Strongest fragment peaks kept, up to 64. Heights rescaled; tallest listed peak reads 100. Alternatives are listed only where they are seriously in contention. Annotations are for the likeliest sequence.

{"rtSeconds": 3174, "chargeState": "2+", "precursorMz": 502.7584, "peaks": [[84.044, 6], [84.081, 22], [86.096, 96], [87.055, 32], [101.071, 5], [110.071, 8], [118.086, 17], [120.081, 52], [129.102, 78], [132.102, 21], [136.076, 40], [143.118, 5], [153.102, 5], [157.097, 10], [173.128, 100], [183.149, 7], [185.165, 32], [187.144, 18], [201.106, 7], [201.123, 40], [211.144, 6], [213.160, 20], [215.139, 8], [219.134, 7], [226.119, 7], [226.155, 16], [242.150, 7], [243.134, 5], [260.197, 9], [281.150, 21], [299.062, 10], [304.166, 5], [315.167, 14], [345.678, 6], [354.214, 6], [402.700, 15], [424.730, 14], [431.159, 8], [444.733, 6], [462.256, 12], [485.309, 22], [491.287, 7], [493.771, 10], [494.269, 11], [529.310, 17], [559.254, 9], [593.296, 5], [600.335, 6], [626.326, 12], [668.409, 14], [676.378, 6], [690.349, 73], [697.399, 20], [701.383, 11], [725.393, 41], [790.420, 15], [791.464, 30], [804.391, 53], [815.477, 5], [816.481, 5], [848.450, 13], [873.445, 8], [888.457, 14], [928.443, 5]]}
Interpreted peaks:
132.102  y1
260.197  y2
462.256  y4
593.296  y5
690.349  y6
345.678  y6 2+
804.391  y7
402.700  y7 2+
201.123  b2
315.167  b3
173.128  a2
431.159  int PMSD
559.254  int PMSDK
84.081  immonium K-NH3
86.096  immonium L/I
87.055  immonium N
Candidate: SLNPMSDKL
P(correct): 0.99
Formula: C42H73N11O15S; Source protein: DIS3-like exonuclease 2 (DIS3L2, Q8IYB7); Protein's organism: Homo sapiens; Neutral mass: 1003.502 Da; Residues whose order the peaks leave open: S1-L2, S6-D7
Another precursor seems to contribute: GVFTDPKQI, charge 2, m/z 502.78; its peaks: b2 157.097, b3 304.166, y4 485.309, y5 600.335, y6 701.383, y7 848.450, b8 873.445

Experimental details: The sample analysed here came from Homo sapiens. Experimental condition: run type: fraction series; strain: SK-N-MC expressing HLA-A*02:01; material: cells; health: Ewing sarcoma; treatment: interferon gamma; dose: 100 IU/mL; time: 24 h; extract: HLA class I peptides (bb7.2 immunoprecipitation); fraction: 8. Protease treatment was omitted before the peptides were measured. The peptide ions were fragmented by HCD; the mass spectrometer was Orbitrap Fusion.